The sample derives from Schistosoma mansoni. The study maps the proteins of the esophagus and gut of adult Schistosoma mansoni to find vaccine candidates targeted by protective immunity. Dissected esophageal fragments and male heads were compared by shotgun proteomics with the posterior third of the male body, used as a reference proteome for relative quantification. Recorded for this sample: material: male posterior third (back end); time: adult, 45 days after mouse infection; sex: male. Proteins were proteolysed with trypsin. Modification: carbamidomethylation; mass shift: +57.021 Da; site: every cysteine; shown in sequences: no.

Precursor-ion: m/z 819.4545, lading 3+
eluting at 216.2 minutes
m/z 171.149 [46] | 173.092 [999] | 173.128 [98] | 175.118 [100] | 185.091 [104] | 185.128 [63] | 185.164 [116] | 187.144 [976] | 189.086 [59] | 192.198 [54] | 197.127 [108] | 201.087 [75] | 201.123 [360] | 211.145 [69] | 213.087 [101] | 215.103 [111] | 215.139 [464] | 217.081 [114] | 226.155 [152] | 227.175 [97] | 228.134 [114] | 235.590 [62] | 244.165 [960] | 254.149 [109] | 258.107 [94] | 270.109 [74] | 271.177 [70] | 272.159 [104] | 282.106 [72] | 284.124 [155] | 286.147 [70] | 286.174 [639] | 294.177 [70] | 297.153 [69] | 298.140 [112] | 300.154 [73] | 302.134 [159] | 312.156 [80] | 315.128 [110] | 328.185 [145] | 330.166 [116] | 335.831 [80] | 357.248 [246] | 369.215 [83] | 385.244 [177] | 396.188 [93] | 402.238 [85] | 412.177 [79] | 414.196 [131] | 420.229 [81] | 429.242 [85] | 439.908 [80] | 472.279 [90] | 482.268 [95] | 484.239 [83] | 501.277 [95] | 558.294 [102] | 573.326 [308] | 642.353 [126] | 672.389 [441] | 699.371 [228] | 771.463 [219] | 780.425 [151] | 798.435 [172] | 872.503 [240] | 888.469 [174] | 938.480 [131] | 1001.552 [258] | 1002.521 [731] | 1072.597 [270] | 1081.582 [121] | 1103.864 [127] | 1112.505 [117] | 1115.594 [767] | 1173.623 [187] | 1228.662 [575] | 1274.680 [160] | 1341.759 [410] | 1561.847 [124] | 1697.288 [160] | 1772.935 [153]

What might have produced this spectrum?
TALVDAAGVASLLTTAETVVTDLPK, very strong

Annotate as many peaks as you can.
b2 = 173.09, int. LT-28 = 187.14, y2 = 244.17, b3 = 286.17, int. LT = 215.14, y6 = 672.39, int. SL = 201.12, y5 = 573.33, y10 = 1072.60, y9 = 1001.55, y3 = 357.25, y8 = 872.50, b8 = 699.37, y7 = 771.46, y11 = 1173.62, b4 = 385.24, b9 = 798.44, y12 = 1274.68, int. TAE = 302.13, int. TAE-18 = 284.12, y2-18 = 226.16, b9-18 = 780.43, y6-17(2+) = 328.19, b11-18 = 938.48, b7 = 642.35, int. ETV = 330.17, int. AGV = 228.13, int. TD = 217.08, int. VD = 215.10, int. DAAG = 315.13, int. ASL-18 = 254.15, int. LT-18 = 197.13, int. ASL = 272.16, int. SL-28 = 173.13, int. LL = 227.18, b5-18 = 482.27, y9(2+) = 501.28, int. DAA = 258.11, y4 = 472.28, int. ETV-18 = 312.16, int. AE = 201.09, int. LP = 211.15, int. AL = 185.13, int. TD-28 = 189.09

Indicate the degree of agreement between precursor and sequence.
Error -0.2 ppm vs. calculated m/z 819.4547.

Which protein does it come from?
Heat shock protein HSP60, putative (A0A3Q0KC41), residues 525 to 549; it is shared, with other genes numbering 1.